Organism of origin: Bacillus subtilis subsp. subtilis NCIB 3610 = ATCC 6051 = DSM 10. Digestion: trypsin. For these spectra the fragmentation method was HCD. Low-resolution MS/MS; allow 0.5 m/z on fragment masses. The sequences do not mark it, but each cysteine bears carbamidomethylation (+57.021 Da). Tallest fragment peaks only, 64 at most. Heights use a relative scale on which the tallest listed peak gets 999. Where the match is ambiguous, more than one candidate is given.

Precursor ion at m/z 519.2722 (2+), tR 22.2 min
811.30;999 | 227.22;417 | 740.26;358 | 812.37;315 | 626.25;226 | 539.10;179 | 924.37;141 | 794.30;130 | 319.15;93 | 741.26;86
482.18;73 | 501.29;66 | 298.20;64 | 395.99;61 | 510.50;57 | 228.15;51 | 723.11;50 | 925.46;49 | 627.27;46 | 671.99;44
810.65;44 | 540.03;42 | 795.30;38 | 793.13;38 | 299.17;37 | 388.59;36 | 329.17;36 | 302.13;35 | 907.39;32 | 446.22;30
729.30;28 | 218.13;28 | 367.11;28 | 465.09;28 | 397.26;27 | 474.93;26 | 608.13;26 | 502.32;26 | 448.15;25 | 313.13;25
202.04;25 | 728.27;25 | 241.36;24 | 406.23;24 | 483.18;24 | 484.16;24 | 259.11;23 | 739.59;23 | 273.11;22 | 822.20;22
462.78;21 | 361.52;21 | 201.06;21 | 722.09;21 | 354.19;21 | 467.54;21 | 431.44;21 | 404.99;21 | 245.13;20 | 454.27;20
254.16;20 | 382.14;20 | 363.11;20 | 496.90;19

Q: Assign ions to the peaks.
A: 227.22 (b2), 298.20 (b3), 302.13 (y3-NH3), 319.15 (y3), 539.10 (y5), 540.03 (y5 M+1), 626.25 (y6), 627.27 (y6 M+1), 740.26 (y7), 741.26 (y7 M+1), 794.30 (y8-NH3), 795.30 (y8-NH3 M+1), 811.30 (y8), 812.37 (y8 M+1), 907.39 (y9-NH3), 924.37 (y9), 925.46 (y9 M+1)

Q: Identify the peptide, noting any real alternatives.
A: {"LLANSGYGSR": "99%"}

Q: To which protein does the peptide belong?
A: Uncharacterized RNA pseudouridine synthase YtzG (ytzG, O32068), residues 6 to 15.